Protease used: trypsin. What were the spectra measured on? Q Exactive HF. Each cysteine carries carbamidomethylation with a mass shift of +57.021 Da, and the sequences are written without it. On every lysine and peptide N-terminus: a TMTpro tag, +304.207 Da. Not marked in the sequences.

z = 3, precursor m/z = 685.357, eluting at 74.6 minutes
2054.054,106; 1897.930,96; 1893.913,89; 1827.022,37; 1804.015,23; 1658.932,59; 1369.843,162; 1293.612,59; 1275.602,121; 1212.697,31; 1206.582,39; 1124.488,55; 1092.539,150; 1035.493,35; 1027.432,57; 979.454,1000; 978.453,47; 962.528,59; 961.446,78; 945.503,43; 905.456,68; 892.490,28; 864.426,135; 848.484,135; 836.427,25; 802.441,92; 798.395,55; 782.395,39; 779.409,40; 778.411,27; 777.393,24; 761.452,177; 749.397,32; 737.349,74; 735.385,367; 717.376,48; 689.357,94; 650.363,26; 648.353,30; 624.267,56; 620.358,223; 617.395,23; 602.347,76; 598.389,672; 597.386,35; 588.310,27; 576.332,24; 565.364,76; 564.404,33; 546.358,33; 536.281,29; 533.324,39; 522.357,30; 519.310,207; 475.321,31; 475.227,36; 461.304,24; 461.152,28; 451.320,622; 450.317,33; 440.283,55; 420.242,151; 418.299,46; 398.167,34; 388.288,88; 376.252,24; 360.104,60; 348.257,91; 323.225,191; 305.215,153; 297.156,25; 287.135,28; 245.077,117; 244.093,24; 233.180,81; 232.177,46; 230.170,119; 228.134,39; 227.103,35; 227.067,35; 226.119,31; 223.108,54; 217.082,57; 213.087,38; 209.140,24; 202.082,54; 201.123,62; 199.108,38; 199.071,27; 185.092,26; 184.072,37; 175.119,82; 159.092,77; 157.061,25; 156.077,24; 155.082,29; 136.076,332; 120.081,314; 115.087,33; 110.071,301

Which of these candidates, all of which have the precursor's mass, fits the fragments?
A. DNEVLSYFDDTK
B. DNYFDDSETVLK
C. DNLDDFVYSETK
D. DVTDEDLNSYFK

Option D: DVTDEDLNSYFK.

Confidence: 99%
Peak assignments:
451.32,y1
598.39,y2
761.45,y3
848.48,y4
962.53,y5
420.24,b1
519.31,b2
620.36,b3
735.39,b4
864.43,b5
979.45,b6
1092.54,b7
1206.58,b8
1293.61,b9
945.50,y5-NH3
602.35,b3-H2O
717.38,b4-H2O
961.45,b6-H2O
1275.60,b9-H2O
836.43,a5
2054.05,prec
184.07,int(NS-H2O)
199.07,int(TD-H2O)
201.12,int(VT)
202.08,int(NS)
217.08,int(TD)
227.07,int(DE-H2O)
228.13,int(LN)
245.08,int(DE)
360.10,int(DED)
461.15,int(TDED)
120.08,imm. F
136.08,imm. Y
305.22,intact tag